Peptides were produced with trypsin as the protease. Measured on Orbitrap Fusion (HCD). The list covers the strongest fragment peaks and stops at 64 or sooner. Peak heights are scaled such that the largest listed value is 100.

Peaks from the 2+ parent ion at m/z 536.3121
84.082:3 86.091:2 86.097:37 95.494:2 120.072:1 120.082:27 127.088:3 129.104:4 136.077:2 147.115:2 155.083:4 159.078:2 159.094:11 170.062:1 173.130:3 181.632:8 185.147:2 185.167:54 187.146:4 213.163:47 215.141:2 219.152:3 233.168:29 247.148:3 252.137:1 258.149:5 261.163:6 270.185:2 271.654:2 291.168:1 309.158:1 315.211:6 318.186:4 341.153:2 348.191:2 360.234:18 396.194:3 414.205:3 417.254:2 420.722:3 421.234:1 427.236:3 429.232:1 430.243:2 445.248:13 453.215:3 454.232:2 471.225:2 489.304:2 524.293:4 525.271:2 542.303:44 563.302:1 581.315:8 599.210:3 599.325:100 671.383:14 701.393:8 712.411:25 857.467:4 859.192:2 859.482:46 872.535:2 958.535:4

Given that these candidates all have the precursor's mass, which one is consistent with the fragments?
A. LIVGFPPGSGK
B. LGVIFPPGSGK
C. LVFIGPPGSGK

LVFIGPPGSGK, option C. Matched b and y fragment ions: 7 for A, 8 for B and 12 for C.

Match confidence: very strong
Interpreted peaks: 147.115 [y1] | 291.168 [y3] | 348.191 [y4] | 445.248 [y5] | 542.303 [y6] | 271.654 [y6(2+)] | 599.325 [y7] | 712.411 [y8] | 859.482 [y9] | 430.243 [y9(2+)] | 213.163 [b2] | 360.234 [b3] | 129.104 [y1-18] | 427.236 [y5-18] | 524.293 [y6-18] | 525.271 [y6-17] | 581.315 [y7-18] | 421.234 [y9-18(2+)] | 185.167 [a2] | 127.088 [int GP-28] | 155.083 [int GP] | 219.152 [int VF-28] | 233.168 [int FI-28] | 247.148 [int VF] | 252.137 [int GPP] | 261.163 [int FI] | 309.158 [int GPPG] | 318.186 [int FIG] | 396.194 [int PPGSG] | 417.254 [int VFIG] | 84.082 [Imm-K-17] | 86.097 [Imm-L/I] | 120.082 [Imm-F]